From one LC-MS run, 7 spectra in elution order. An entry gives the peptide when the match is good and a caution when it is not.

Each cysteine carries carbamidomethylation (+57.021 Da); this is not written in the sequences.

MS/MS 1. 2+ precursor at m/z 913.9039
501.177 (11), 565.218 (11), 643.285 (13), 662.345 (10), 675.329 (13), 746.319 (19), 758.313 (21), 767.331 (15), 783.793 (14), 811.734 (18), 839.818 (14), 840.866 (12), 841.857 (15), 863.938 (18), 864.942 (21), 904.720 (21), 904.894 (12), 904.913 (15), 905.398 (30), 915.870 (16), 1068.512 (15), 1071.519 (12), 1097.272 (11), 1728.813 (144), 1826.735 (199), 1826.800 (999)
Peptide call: RPMEEDGEEKS[Phospho]PSKK (prob. 45%); else RPMEEDGEEKSPS[Phospho]KK (prob. 10%); else other (prob. 45%)
The fragments leave the site open.
Interpreted peaks for the leading candidate:
501.177 11 unassigned
565.218 11 unassigned
643.285 13 b5
662.345 10 unassigned
675.329 13 unassigned
746.319 19 unassigned
758.313 21 b6
767.331 15 unassigned
783.793 14 unassigned
811.734 18 unassigned
839.818 14 unassigned
840.866 12 b14 2+
841.857 15 unassigned
863.938 18 unassigned
864.942 21 unassigned
904.720 21 unassigned
904.894 12 precursor-H2O 2+
904.913 15 unassigned
905.398 30 precursor-NH3 2+
915.870 16 unassigned
1068.512 15 unassigned
1071.519 12 unassigned
1097.272 11 unassigned
1728.813 144 unassigned
1826.735 199 unassigned
1826.800 999 precursor

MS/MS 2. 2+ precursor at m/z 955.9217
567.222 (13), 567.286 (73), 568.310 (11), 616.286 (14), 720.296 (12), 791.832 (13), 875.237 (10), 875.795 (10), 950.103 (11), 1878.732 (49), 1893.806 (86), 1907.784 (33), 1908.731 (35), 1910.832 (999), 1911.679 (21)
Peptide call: NLTEQNSY[Phospho]SNIPHEGK (prob. 30%); else NLTEQNSYS[Phospho]NIPHEGK (prob. 15%); else NLTEQNS[Phospho]YSNIPHEGK (prob. 10%); else other (prob. 45%)
The fragments leave the site open.
Interpreted peaks for the leading candidate:
567.222 13 unassigned
567.286 73 y5
568.310 11 unassigned
616.286 14 unassigned
720.296 12 unassigned
791.832 13 y13 2+
875.237 10 unassigned
875.795 10 unassigned
950.103 11 unassigned
1878.732 49 unassigned
1893.806 86 unassigned
1907.784 33 unassigned
1908.731 35 unassigned
1910.832 999 precursor
1911.679 21 unassigned

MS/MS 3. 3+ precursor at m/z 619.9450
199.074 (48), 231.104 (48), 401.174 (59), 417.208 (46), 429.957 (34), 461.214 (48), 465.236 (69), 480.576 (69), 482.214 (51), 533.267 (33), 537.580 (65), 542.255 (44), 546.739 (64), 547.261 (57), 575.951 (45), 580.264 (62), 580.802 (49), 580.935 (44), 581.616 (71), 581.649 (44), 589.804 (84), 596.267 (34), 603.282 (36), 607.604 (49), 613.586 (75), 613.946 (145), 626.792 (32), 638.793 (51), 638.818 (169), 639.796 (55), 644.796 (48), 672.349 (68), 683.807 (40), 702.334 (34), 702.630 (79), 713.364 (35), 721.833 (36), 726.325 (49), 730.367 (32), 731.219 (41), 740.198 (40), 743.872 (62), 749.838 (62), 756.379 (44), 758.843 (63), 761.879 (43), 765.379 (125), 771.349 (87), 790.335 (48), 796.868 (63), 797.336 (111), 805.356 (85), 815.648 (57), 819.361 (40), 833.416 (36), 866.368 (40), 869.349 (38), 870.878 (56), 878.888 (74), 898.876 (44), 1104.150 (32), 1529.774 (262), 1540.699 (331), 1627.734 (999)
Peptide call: TESTYLAEMHRQS[Phospho]PK (prob. 99%)
PTMs: phosphorylation on S13; Formula: C75H121N22O29PS; Protein match: Protein Aster-B (GRAMD1B, Q3KR37); Residues: 538-552
Interpreted peaks:
199.074 48 unassigned
231.104 48 unassigned
401.174 59 unassigned
417.208 46 unassigned
429.957 34 unassigned
461.214 48 unassigned
465.236 69 int STYL
480.576 69 unassigned
482.214 51 y7 2+
533.267 33 y9-H3PO4 2+
537.580 65 unassigned
542.255 44 unassigned
546.739 64 y8 2+
547.261 57 unassigned
575.951 45 unassigned
580.264 62 unassigned
580.802 49 unassigned
580.935 44 unassigned
581.616 71 unassigned
581.649 44 unassigned
589.804 84 y10-H3PO4 2+
596.267 34 unassigned
603.282 36 unassigned
607.604 49 unassigned
613.586 75 unassigned
613.946 145 precursor-H2O 3+
626.792 32 unassigned
638.793 51 y10 2+
638.818 169 unassigned
639.796 55 unassigned
644.796 48 unassigned
672.349 68 unassigned
683.807 40 unassigned
702.334 34 unassigned
702.630 79 unassigned
713.364 35 unassigned
721.833 36 unassigned
726.325 49 unassigned
730.367 32 unassigned
731.219 41 unassigned
740.198 40 unassigned
743.872 62 unassigned
749.838 62 unassigned
756.379 44 unassigned
758.843 63 b13-H3PO4 2+
761.879 43 unassigned
765.379 125 y13-H3PO4 2+
771.349 87 unassigned
790.335 48 unassigned
796.868 63 unassigned
797.336 111 unassigned
805.356 85 y13-H2O 2+
815.648 57 unassigned
819.361 40 unassigned
833.416 36 unassigned
866.368 40 unassigned
869.349 38 unassigned
870.878 56 unassigned
878.888 74 y14 2+
898.876 44 unassigned
1104.150 32 unassigned
1529.774 262 y13-H3PO4
1540.699 331 y12
1627.734 999 y13

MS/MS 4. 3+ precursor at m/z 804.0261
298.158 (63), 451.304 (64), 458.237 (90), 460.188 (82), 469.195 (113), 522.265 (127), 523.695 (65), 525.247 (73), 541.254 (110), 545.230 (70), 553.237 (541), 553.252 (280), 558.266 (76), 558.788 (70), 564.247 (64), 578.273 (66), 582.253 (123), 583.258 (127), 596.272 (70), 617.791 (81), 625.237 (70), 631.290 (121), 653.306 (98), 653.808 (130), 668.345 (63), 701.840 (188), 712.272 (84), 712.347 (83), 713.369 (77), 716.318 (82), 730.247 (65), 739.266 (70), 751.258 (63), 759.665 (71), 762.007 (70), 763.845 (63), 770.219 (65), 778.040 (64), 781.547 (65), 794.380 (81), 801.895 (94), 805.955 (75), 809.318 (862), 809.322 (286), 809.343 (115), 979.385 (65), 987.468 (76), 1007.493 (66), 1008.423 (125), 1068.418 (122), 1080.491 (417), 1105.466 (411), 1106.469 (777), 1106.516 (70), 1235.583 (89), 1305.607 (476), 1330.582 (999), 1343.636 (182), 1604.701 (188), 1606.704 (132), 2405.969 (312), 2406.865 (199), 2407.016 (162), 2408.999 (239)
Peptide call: GGAPDPSPGATATPGAPAQPSS[Phospho]PDAR (prob. 85%); else other (prob. 15%)
PTMs: phosphorylation on S22; Formula: C97H153N30O40P; Protein match: Zinc finger and BTB domain-containing protein 7A (ZBTB7A, O95365); Residues: 505-530
Interpreted peaks:
298.158 63 unassigned
451.304 64 unassigned
458.237 90 y4
460.188 82 y8-H2O 2+
469.195 113 y8 2+
522.265 127 int PGAPAQ
523.695 65 unassigned
525.247 73 unassigned
541.254 110 unassigned
545.230 70 unassigned
553.237 541 y10 2+
553.252 280 unassigned
558.266 76 unassigned
558.788 70 unassigned
564.247 64 b7-H2O
578.273 66 unassigned
582.253 123 b7
583.258 127 unassigned
596.272 70 unassigned
617.791 81 unassigned
625.237 70 y5
631.290 121 unassigned
653.306 98 unassigned
653.808 130 unassigned
668.345 63 unassigned
701.840 188 unassigned
712.272 84 y6
712.347 83 unassigned
713.369 77 unassigned
716.318 82 y14 2+
730.247 65 unassigned
739.266 70 unassigned
751.258 63 unassigned
759.665 71 unassigned
762.007 70 unassigned
763.845 63 unassigned
770.219 65 unassigned
778.040 64 unassigned
781.547 65 unassigned
794.380 81 unassigned
801.895 94 unassigned
805.955 75 unassigned
809.318 862 y7
809.322 286 unassigned
809.343 115 unassigned
979.385 65 unassigned
987.468 76 unassigned
1007.493 66 y10-H3PO4
1008.423 125 y9
1068.418 122 unassigned
1080.491 417 b13
1105.466 411 y10
1106.469 777 unassigned
1106.516 70 unassigned
1235.583 89 unassigned
1305.607 476 b16
1330.582 999 y13
1343.636 182 unassigned
1604.701 188 unassigned
1606.704 132 unassigned
2405.969 312 unassigned
2406.865 199 unassigned
2407.016 162 unassigned
2408.999 239 unassigned

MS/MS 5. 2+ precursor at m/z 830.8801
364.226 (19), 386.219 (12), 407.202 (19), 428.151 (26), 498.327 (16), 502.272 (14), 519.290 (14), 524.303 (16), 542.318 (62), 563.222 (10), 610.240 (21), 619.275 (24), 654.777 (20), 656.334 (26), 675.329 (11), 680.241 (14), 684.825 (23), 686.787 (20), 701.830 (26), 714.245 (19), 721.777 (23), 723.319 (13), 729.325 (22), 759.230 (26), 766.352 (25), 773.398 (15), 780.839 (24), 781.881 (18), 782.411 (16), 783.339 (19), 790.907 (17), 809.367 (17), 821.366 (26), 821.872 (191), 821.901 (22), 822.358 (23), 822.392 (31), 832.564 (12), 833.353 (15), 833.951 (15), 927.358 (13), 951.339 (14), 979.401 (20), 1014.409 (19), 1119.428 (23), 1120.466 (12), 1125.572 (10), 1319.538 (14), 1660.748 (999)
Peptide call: EYLLQY[Phospho]NDPNRR (prob. 90%)
PTMs: phosphorylation on Y6; Formula: C69H106N21O25P; Protein match: NADH dehydrogenase [ubiquinone] 1 beta subcomplex subunit 4 (NDUFB4, O95168); Residues: 46-57
Interpreted peaks:
364.226 19 unassigned
386.219 12 unassigned
407.202 19 unassigned
428.151 26 unassigned
498.327 16 unassigned
502.272 14 unassigned
519.290 14 b4
524.303 16 y4-H2O
542.318 62 y4
563.222 10 y8-NH3 2+
610.240 21 unassigned
619.275 24 y9-H2O 2+
654.777 20 unassigned
656.334 26 unassigned
675.329 11 unassigned
680.241 14 unassigned
684.825 23 y10 2+
686.787 20 unassigned
701.830 26 unassigned
714.245 19 unassigned
721.777 23 unassigned
723.319 13 unassigned
729.325 22 unassigned
759.230 26 unassigned
766.352 25 y11 2+
773.398 15 unassigned
780.839 24 unassigned
781.881 18 precursor-H3PO4 2+
782.411 16 unassigned
783.339 19 unassigned
790.907 17 unassigned
809.367 17 unassigned
821.366 26 unassigned
821.872 191 precursor-H2O 2+
821.901 22 unassigned
822.358 23 precursor-NH3 2+
822.392 31 unassigned
832.564 12 unassigned
833.353 15 unassigned
833.951 15 unassigned
927.358 13 unassigned
951.339 14 unassigned
979.401 20 unassigned
1014.409 19 y7
1119.428 23 b8
1120.466 12 unassigned
1125.572 10 unassigned
1319.538 14 unassigned
1660.748 999 precursor

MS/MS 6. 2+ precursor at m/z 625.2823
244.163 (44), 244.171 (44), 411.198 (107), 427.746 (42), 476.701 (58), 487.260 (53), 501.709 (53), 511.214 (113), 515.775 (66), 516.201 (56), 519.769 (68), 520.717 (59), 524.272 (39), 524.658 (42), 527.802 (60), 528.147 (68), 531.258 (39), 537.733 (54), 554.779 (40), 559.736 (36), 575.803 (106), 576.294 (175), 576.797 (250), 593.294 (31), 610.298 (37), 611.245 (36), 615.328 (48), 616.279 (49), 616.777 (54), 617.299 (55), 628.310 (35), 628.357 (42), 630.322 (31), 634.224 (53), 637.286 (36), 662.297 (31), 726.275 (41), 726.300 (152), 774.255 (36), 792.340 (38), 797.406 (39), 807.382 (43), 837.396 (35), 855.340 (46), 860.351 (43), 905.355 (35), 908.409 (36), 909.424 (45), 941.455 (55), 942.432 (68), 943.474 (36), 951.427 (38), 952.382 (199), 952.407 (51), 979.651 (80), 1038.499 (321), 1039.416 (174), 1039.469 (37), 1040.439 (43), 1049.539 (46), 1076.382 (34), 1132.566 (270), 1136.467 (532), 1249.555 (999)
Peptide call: LPSPEPSMS[Phospho]PK (prob. 70%); else LPSPEPS[Phospho]MSPK (prob. 30%)
The fragments leave the site open.
Protein match: Centriolar coiled-coil protein of 110 kDa (CCP110, O43303); Residues: 364-374
Interpreted peaks for the leading candidate:
244.163 44 y2
244.171 44 unassigned
411.198 107 unassigned
427.746 42 unassigned
476.701 58 y8 2+
487.260 53 unassigned
501.709 53 unassigned
511.214 113 y9-H2O 2+
515.775 66 unassigned
516.201 56 unassigned
519.769 68 unassigned
520.717 59 unassigned
524.272 39 b5
524.658 42 unassigned
527.802 60 unassigned
528.147 68 unassigned
531.258 39 y5-H3PO4
537.733 54 unassigned
554.779 40 unassigned
559.736 36 y10-H2O 2+
575.803 106 unassigned
576.294 175 precursor-H3PO4 2+
576.797 250 unassigned
593.294 31 unassigned
610.298 37 unassigned
611.245 36 unassigned
615.328 48 unassigned
616.279 49 precursor-H2O 2+
616.777 54 precursor-NH3 2+
617.299 55 unassigned
628.310 35 y6-H3PO4
628.357 42 unassigned
630.322 31 unassigned
634.224 53 unassigned
637.286 36 unassigned
662.297 31 unassigned
726.275 41 unassigned
726.300 152 y6
774.255 36 unassigned
792.340 38 unassigned
797.406 39 unassigned
807.382 43 unassigned
837.396 35 unassigned
855.340 46 y7
860.351 43 unassigned
905.355 35 unassigned
908.409 36 b9-H3PO4
909.424 45 unassigned
941.455 55 y9-H3PO4
942.432 68 unassigned
943.474 36 unassigned
951.427 38 unassigned
952.382 199 y8
952.407 51 unassigned
979.651 80 unassigned
1038.499 321 y10-H3PO4
1039.416 174 y9
1039.469 37 unassigned
1040.439 43 unassigned
1049.539 46 unassigned
1076.382 34 unassigned
1132.566 270 unassigned
1136.467 532 y10
1249.555 999 precursor

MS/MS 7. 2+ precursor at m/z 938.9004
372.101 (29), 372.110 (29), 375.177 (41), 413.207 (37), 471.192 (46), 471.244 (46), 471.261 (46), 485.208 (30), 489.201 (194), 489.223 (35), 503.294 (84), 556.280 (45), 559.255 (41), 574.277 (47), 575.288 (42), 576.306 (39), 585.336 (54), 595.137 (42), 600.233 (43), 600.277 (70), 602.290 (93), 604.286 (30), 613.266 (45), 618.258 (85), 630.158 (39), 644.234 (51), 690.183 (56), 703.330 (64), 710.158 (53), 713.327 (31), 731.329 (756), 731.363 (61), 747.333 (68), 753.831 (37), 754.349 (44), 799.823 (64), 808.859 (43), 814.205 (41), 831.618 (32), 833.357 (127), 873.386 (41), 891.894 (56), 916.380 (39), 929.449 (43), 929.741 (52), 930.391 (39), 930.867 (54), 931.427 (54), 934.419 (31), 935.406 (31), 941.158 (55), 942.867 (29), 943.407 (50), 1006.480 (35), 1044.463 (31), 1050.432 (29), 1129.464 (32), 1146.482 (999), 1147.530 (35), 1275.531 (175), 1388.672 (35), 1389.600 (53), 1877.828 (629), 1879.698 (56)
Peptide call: MELDLEPDTSY[Phospho]GGTLR (prob. 98%)
PTMs: phosphorylation on Y11; Formula: C76H122N19O32PS; Protein match: PABIR family member 2 (PABIR2, Q7Z309); Residues: 6-21
Interpreted peaks:
372.101 29 unassigned
372.110 29 unassigned
375.177 41 unassigned
413.207 37 unassigned
471.192 46 b4-H2O
471.244 46 int ELDL
471.261 46 unassigned
485.208 30 unassigned
489.201 194 b4
489.223 35 unassigned
503.294 84 y5
556.280 45 unassigned
559.255 41 unassigned
574.277 47 unassigned
575.288 42 unassigned
576.306 39 unassigned
585.336 54 unassigned
595.137 42 unassigned
600.233 43 unassigned
600.277 70 unassigned
602.290 93 b5
604.286 30 unassigned
613.266 45 unassigned
618.258 85 unassigned
630.158 39 unassigned
644.234 51 unassigned
690.183 56 unassigned
703.330 64 a6
710.158 53 unassigned
713.327 31 b6-H2O
731.329 756 b6
731.363 61 unassigned
747.333 68 unassigned
753.831 37 unassigned
754.349 44 unassigned
799.823 64 unassigned
808.859 43 y14 2+
814.205 41 unassigned
831.618 32 unassigned
833.357 127 y7
873.386 41 y15 2+
891.894 56 unassigned
916.380 39 unassigned
929.449 43 unassigned
929.741 52 unassigned
930.391 39 precursor-NH3 2+
930.867 54 unassigned
931.427 54 unassigned
934.419 31 unassigned
935.406 31 unassigned
941.158 55 unassigned
942.867 29 unassigned
943.407 50 b8
1006.480 35 unassigned
1044.463 31 b9
1050.432 29 unassigned
1129.464 32 y10-NH3
1146.482 999 y10
1147.530 35 unassigned
1275.531 175 y11
1388.672 35 unassigned
1389.600 53 unassigned
1877.828 629 unassigned
1879.698 56 unassigned

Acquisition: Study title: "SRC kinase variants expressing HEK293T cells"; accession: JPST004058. Source species: Homo sapiens. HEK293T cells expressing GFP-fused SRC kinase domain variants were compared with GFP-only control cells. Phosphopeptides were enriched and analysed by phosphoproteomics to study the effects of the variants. Enzyme: trypsin.